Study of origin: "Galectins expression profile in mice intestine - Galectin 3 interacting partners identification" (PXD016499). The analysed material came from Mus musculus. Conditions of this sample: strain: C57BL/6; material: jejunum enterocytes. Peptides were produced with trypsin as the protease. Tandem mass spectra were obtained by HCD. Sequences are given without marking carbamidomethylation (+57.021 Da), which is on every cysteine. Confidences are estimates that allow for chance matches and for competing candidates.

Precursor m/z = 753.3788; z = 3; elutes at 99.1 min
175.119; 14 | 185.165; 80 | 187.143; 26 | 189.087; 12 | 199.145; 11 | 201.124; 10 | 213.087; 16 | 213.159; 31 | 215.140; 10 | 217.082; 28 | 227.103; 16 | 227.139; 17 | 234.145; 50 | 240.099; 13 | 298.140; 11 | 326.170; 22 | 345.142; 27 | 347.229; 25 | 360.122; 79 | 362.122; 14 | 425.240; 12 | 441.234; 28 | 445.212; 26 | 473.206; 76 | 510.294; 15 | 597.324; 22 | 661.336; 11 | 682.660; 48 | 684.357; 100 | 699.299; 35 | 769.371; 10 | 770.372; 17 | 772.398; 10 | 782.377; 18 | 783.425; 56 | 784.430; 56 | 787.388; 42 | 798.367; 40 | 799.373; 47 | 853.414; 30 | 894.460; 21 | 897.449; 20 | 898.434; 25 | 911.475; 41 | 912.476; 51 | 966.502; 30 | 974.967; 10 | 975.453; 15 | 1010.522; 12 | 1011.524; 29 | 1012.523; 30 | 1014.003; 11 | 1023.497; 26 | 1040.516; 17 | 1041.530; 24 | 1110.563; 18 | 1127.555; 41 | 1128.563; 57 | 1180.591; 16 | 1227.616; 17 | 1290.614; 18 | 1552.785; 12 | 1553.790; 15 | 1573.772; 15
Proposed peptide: no confident match
Observed mass: 2257.115 Da